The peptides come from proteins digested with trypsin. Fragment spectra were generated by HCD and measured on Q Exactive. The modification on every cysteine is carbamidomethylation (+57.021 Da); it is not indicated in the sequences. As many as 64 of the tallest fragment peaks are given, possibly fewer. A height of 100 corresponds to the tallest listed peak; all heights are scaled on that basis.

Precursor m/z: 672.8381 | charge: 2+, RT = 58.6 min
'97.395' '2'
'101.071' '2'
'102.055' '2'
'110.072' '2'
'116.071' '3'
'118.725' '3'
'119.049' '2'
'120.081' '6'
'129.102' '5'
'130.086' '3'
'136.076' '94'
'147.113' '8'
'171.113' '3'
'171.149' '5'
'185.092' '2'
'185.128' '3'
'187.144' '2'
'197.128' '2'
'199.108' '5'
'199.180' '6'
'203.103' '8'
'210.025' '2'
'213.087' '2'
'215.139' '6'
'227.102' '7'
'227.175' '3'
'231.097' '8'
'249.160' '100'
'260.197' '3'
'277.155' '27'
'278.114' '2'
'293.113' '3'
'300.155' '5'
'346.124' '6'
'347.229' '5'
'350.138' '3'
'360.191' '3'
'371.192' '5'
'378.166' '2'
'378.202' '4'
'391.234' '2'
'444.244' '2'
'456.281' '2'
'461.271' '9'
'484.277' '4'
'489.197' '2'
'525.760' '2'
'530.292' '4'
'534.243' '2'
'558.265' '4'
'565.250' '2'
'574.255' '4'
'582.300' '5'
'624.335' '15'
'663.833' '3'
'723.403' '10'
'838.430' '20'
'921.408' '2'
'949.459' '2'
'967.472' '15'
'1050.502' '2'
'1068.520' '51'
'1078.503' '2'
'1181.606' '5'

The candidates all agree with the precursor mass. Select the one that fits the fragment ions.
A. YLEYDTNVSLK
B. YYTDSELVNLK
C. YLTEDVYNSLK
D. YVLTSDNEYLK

C, that is, YLTEDVYNSLK.

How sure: almost certain, 99%
Fragment annotation: E immonium at 102.055, y1-H2O+ at 129.102, y1-NH3+ at 130.086, Y immonium at 136.076, y1+ at 147.113, internal-LT-CO at 187.144, internal-LT-H2O at 197.128, internal-TE-CO at 203.103, internal-TE-H2O at 213.087, internal-LT at 215.139, internal-TE at 231.097, a2+ at 249.160, y2+ at 260.197, b2+ at 277.155, internal-YN at 278.114, internal-TED at 346.124, y3+ at 347.229, b3-H2O+ at 360.191, internal-DVY at 378.166, b3+ at 378.202, y4-NH3+ at 444.244, y4+ at 461.271, y9-H2O++ at 525.760, y10-H2O++ at 582.300, y5+ at 624.335, precursor-H2O++ at 663.833, y6+ at 723.403, y7+ at 838.430, y8-H2O+ at 949.459, y8+ at 967.472, y9-H2O+ at 1050.502, y9+ at 1068.520, y10+ at 1181.606